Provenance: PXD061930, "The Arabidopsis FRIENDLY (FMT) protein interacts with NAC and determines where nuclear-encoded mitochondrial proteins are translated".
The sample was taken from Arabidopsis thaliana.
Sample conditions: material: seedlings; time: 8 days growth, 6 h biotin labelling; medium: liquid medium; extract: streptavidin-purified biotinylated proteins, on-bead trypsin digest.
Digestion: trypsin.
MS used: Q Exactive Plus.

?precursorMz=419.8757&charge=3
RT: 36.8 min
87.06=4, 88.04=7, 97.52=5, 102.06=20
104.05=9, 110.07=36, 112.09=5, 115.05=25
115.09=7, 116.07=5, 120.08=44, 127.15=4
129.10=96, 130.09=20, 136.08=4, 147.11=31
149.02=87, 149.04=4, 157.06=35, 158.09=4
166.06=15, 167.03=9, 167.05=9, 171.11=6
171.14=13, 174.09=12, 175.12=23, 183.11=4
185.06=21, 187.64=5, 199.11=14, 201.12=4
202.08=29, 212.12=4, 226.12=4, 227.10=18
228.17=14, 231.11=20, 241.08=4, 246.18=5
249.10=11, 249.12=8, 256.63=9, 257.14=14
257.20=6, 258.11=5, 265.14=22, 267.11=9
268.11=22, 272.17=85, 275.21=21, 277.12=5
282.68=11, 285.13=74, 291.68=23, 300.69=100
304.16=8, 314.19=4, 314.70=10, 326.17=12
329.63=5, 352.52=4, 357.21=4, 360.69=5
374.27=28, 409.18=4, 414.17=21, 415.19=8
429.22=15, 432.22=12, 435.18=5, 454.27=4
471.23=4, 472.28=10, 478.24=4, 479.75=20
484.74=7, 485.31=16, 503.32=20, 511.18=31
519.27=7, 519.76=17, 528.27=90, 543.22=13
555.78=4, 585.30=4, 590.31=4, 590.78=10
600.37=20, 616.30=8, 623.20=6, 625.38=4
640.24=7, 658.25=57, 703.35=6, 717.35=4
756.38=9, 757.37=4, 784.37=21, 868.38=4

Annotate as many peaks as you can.
* 88.04 = immonium D
* 102.06 = immonium E
* 110.07 = immonium H
* 120.08 = immonium F
* 129.10 = y1-H2O
* 130.09 = y1-NH3
* 147.11 = y1
* 187.64 = y3²⁺
* 257.14 = a2
* 257.20 = y2-H2O
* 275.21 = y2
* 285.13 = b2
* 291.68 = y5-H2O²⁺
* 300.69 = y5²⁺
* 326.17 = PEV internal
* 329.63 = b5²⁺
* 357.21 = EVK internal
* 374.27 = y3
* 414.17 = b3
* 454.27 = PEVK internal
* 478.24 = y8-H2O²⁺
* 485.31 = y4-H2O
* 503.32 = y4
* 511.18 = HEED internal
* 543.22 = b4
* 555.78 = y9²⁺
* 600.37 = y5
* 640.24 = b5-H2O
* 658.25 = b5

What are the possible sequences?
FHEEDPEVKK, probability 99%

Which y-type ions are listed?
y1, y2, y3, y4, y5 and y9.

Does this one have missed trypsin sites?
Missed sites: 1, after K9.